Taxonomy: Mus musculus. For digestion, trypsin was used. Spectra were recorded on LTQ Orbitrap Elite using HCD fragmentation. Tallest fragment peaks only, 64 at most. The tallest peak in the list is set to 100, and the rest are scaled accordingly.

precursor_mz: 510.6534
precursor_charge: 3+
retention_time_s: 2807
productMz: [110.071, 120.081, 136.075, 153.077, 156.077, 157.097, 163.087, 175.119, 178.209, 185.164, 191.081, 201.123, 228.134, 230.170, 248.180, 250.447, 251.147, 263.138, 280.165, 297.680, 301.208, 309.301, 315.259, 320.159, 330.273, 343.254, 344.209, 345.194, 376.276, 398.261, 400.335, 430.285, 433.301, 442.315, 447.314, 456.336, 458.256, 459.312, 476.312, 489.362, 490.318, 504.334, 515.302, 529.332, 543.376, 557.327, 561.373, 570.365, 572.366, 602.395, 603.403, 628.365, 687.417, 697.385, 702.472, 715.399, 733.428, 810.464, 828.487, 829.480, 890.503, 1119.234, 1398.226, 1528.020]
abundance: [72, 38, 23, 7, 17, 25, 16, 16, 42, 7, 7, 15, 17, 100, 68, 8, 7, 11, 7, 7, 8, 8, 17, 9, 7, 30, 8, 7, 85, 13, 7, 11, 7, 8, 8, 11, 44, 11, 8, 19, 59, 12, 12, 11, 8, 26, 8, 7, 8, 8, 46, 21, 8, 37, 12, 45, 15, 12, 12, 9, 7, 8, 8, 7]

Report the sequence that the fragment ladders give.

With a charge of 3+, the precursor at m/z 510.6534 amounts to 1528.938 Da as a neutral molecule.

The y series goes from the C-terminus, and its starting value is water plus a proton (19.018):
y1 376.276: +357.258 = K(+229.16)
y2 490.318: +114.042 = N
y3 603.403: +113.085 = L/I
y4 702.472: +99.069 = V
From the last y ion to the intact peptide (MH+): 827.47 = a stretch of undetermined residues

The b series is read from the N-terminus and starts from a proton (1.007):
b1 344.209: +343.202 = N with the terminal +229.16
b2 458.256: +114.047 = N
b3 557.327: +99.071 = V
b4 628.365: +71.038 = A
b5 715.399: +87.034 = S
b6 828.487: +113.088 = L/I

The matched sequence, (tmt)-NNVASLVINK(tmt), has a theoretical mass of 1528.934 Da. Caveat: nothing in these steps tells L from I.

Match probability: 99%
Annotated peaks: cleaved tag at 230.170; y1 at 376.276; y2 at 490.318; y3 at 603.403; b5 at 715.399; b2 at 458.256; b5-H2O at 697.385; b3 at 557.327; b4 at 628.365; b6 at 828.487; y4 at 702.472; b6-H2O at 810.464; a3 at 529.332; b1 at 344.209